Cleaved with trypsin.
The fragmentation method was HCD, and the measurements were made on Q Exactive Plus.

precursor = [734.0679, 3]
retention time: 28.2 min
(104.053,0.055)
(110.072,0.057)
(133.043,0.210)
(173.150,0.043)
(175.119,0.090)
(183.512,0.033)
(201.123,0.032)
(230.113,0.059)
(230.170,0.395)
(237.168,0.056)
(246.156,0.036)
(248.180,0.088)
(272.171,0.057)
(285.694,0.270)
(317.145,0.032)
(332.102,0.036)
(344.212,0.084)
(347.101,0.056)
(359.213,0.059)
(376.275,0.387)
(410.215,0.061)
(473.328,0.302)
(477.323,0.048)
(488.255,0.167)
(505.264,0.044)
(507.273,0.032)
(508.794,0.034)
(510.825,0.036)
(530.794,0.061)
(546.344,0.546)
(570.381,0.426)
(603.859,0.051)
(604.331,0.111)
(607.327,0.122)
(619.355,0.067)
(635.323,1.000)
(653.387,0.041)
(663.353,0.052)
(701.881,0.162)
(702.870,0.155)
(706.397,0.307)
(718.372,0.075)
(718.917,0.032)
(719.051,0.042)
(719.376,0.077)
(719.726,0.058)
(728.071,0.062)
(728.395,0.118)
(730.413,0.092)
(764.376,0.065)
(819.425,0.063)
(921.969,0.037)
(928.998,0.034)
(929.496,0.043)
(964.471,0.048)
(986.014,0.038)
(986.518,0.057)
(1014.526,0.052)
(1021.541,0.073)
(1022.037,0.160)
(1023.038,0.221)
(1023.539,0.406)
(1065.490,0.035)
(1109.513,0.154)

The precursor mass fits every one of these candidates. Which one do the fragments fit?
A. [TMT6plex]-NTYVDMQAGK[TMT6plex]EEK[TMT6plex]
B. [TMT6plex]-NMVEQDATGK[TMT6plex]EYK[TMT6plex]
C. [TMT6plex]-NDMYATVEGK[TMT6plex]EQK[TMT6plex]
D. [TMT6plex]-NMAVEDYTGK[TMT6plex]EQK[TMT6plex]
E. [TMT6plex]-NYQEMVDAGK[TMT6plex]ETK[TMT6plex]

[TMT6plex]-NYQEMVDAGK[TMT6plex]ETK[TMT6plex], choice E. Matched b and y ions per candidate: 3 for A, 3 for B, 3 for C, 3 for D and 12 for E.

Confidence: 0.99
Fragment ions: [(546.344, "y6++"), (230.170, "intact tag"), (376.275, "y1"), (1109.513, "b7"), (728.395, "precursor-NH3+++"), (344.212, "b1"), (764.376, "b4"), (728.071, "precursor-H2O+++"), (104.053, "immonium M"), (603.859, "y7++"), (477.323, "y2"), (929.496, "y12++ M+1"), (653.387, "y8++"), (510.825, "y5++"), (928.998, "y12++"), (718.917, "y9++"), (507.273, "b2")]
Probably co-isolated: [TMT6plex]-M[Oxidation]QVNTMDC[Carbamidomethyl]QGC[Carbamidomethyl]GNC[Carbamidomethyl]ADIC[Carbamidomethyl]PPK[TMT6plex], 4+, precursor 733.33. Ions: y2 473.328, b2 505.264, y3 570.381, b3 604.331, b4 718.372, y4 730.413, b5 819.425, b7 1065.490